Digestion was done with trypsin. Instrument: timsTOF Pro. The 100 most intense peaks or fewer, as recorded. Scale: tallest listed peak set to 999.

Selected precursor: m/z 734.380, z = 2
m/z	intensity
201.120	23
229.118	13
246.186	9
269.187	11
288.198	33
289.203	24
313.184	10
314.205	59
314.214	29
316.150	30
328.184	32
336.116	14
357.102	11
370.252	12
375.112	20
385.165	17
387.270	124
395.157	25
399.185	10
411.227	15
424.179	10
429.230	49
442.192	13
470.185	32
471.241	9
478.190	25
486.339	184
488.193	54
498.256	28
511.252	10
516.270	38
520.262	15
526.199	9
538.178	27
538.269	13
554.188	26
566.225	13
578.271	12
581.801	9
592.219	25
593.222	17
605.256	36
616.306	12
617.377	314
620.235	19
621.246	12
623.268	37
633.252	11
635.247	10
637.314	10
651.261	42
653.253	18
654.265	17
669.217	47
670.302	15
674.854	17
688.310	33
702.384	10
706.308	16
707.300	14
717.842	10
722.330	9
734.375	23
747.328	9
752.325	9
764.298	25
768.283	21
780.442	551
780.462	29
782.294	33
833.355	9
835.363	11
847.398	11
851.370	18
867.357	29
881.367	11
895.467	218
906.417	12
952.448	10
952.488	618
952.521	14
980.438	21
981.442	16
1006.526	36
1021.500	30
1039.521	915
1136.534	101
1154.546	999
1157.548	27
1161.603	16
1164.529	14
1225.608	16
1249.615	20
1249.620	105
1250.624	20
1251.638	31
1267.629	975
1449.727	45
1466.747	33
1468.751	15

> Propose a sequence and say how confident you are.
{"TVLDSGDYMVVLR": "99%"}

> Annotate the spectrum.
288.198 -> y2; 387.270 -> y3; 486.339 -> y4; 617.377 -> y5; 780.442 -> y6; 895.467 -> y7; 952.488 -> y8; 1039.521 -> y9; 520.262 -> y9++; 1154.546 -> y10; 1267.629 -> y11; 201.120 -> b2; 314.205 -> b3; 429.230 -> b4; 516.270 -> b5; 688.310 -> b7; 851.370 -> b8; 1021.500 -> y9-H2O; 511.252 -> y9-H2O++; 1136.534 -> y10-H2O; 1249.620 -> y11-H2O; 674.854 -> y12-H2O++; 411.227 -> b4-H2O; 498.256 -> b5-H2O; 670.302 -> b7-H2O; 833.355 -> b8-H2O; 734.375 -> precursor++; 229.118 -> LD internal; 316.150 -> LDS internal; 328.184 -> VLD internal; 336.116 -> GDY internal; 375.112 -> DSGD internal; 1250.624 -> y11-H2O iso1

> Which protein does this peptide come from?
Cadherin-1 (A0A8C7QRC8, Oncorhynchus mykiss), residues 957 to 969 (not unique: other genes encoding it, 10).

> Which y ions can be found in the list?
y2, y3, y4, y5, y6, y7, y8, y9, y10 and y11.

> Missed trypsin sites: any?
No missed cleavages.

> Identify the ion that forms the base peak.
At m/z 1154.546: y10, corresponding to the last 10 residues (DSGDYMVVLR), charge 1+.